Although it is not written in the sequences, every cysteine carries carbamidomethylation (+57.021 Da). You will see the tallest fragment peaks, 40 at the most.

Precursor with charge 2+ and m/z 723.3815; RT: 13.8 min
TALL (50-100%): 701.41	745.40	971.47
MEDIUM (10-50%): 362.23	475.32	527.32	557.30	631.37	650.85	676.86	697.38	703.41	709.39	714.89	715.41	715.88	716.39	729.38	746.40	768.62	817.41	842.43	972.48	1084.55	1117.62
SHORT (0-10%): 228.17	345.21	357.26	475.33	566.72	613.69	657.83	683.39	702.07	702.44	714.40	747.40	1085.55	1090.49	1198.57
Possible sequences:
  SRLVSSDPEINTK	99%
Modifications: none
Chemical formula: C60H104N18O23
Precursor mass error: -2.6 ppm
Intensity explained: 55%
Bond coverage: 6 of 12
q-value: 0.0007
Protein match: Nuclear migration protein nudC (NUDC, Q9Y266)
Location: 255-267
Ions assigned: 345.21 (y_3-17), 357.26 (b_3), 362.23 (y_3), 475.32 (y_4), 683.39 (y_6-18), 701.41 (y_6), 714.40 (precursor-18^2), 745.40 (b_7), 746.40 (b_7 13C), 842.43 (b_8), 971.47 (b_9), 1084.55 (b_10), 1085.55 (b_10 13C), 1198.57 (b_11)

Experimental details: The sample was obtained from Homo sapiens. Sample conditions: material: neural retina; clinical group: healthy (no visual impairment). Digestion of the proteins employed chymotrypsin. The peptides were measured on timsTOF Pro 2. Fragments were measured at unit resolution, so match them within 0.5 m/z.